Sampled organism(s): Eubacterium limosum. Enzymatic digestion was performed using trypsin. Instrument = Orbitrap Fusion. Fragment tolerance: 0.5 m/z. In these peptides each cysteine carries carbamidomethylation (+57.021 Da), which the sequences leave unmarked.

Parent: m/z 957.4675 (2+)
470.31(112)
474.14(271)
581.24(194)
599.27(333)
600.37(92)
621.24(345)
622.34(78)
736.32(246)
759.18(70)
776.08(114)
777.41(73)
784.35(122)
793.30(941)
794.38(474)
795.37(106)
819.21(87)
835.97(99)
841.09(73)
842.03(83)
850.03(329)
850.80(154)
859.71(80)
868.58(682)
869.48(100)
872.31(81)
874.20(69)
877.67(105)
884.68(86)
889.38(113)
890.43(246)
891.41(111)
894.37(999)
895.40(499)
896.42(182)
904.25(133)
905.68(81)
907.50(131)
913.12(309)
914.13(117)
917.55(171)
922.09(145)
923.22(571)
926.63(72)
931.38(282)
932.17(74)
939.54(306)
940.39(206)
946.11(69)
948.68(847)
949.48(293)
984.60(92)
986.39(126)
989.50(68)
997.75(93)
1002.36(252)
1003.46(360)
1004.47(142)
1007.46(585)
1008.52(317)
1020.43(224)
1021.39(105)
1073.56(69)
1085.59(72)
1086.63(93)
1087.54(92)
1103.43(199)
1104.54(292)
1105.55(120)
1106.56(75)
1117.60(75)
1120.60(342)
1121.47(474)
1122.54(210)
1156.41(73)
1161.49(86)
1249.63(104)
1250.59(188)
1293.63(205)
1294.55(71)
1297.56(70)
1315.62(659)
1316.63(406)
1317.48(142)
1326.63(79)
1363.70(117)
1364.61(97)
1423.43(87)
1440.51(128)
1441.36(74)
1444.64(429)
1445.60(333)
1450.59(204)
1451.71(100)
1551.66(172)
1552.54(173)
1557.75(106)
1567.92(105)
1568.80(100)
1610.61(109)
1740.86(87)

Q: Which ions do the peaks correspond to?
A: 474.14 -> y(4) | 621.24 -> y(5) | 622.34 -> y(5) isotope | 736.32 -> y(6) | 777.41 -> b(7)-NH3 | 793.30 -> y(7) | 794.38 -> y(7) isotope | 841.09 -> y(15)-H2O^2 | 850.03 -> y(15)^2 | 889.38 -> b(8)-H2O | 894.37 -> y(8) | 895.40 -> y(8) isotope | 907.50 -> b(8) | 948.68 -> precursor-H2O^2 | 989.50 -> y(9)-H2O | 1002.36 -> b(9)-H2O | 1003.46 -> b(9)-NH3 | 1004.47 -> b(9)-NH3 isotope | 1007.46 -> y(9) | 1008.52 -> y(9) isotope | 1020.43 -> b(9) | 1021.39 -> b(9) isotope | 1103.43 -> b(10)-H2O | 1104.54 -> b(10)-NH3 | 1105.55 -> b(10)-NH3 isotope | 1120.60 -> y(10) | 1121.47 -> b(10) | 1122.54 -> b(10) isotope | 1161.49 -> b(11)-NH3 | 1249.63 -> y(11) | 1293.63 -> b(12) | 1294.55 -> b(12) isotope | 1363.70 -> y(12) | 1364.61 -> y(12) isotope | 1440.51 -> b(13) | 1441.36 -> b(13) isotope | 1450.59 -> y(13) | 1451.71 -> y(13) isotope | 1551.66 -> y(14) | 1552.54 -> y(14) isotope | 1610.61 -> b(15)

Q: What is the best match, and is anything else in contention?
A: NTFTSNELLTGDFGLER - high

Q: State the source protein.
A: Glutathione biosynthesis bifunctional protein GshAB (gshAB, A0ABT5UR98), residues 8 to 24.